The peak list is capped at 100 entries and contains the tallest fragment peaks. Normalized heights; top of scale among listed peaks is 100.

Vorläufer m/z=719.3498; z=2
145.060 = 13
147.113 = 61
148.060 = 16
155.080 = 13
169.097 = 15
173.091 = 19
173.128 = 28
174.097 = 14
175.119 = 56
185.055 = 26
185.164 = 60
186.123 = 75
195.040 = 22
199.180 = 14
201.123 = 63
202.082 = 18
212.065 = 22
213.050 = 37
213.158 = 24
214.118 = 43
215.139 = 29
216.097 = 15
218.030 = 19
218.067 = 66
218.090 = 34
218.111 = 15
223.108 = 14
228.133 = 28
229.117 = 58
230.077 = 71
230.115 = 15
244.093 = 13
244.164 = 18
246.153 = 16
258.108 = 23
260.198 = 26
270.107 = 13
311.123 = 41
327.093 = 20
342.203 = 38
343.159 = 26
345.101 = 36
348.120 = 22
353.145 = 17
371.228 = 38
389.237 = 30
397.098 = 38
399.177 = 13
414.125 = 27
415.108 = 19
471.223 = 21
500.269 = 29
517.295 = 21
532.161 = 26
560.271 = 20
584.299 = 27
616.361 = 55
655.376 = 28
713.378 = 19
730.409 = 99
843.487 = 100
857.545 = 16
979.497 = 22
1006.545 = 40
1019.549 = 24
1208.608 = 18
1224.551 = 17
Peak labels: y1 147.113 | y2 260.198 | y3 389.237 | y4 517.295 | y5 616.361 | y6 730.409 | y7 843.487 | y8 1006.545 | y10 1208.608 | b2 230.077 | b3 345.101 | y3-H2O 371.228 | y4-NH3 500.269 | y6-NH3 713.378 | b2-H2O 212.065 | b2-NH3 213.050 | b3-H2O 327.093 | b4-H2O 414.125 | b4-NH3 415.108 | a2 202.082
Peptide call: DNDSYINVQEIK
Confidence: 0.99
Theoretical neutral mass: 1436.6783 Da
Precursor error: +4.7 ppm
Intensity explained: 38%
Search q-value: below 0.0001
From protein: Probable helicase senataxin (SETX, Q7Z333)
Species: Homo sapiens
Precursor neutral mass: 1436.685 Da

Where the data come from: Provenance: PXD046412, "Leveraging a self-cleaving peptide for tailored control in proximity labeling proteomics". Source species: Homo sapiens. Recorded for this sample: material: cells; extract: streptavidin pull-down of biotinylated proteins. The protease here was trypsin. MS/MS acquired on Q Exactive HF. Multiply charged fragments may be listed at their singly charged m/z, since the data were charge-deconvoluted.